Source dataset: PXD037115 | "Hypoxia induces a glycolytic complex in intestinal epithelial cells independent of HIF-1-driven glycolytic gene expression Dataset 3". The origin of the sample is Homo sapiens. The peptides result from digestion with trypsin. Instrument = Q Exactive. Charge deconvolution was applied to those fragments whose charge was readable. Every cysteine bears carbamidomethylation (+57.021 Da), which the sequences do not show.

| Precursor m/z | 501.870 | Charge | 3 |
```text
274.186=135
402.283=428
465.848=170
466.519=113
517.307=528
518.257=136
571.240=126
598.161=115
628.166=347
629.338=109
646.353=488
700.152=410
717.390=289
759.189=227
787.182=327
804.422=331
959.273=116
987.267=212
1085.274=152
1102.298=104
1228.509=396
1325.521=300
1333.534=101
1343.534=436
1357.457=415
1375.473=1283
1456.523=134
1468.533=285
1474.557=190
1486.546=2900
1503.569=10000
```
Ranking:
1) CDSSPDSAEDVRK with a potassium ion in place of a proton (+37.956 Da); the site is not settled - strong
Observed mass: 1502.588 Da
What each peak is: y3 402.283 | y4 517.307 | y10(2+) 571.240 | y5 646.353 | b6 700.152 | y6 717.390 | b7 787.182 | y7 804.422 | a9 959.273 | b9 987.267 | b10 1102.298 | y11 1228.509 | y12-H2O 1325.521 | y12 1343.534 | b12 1357.457 | p 1503.569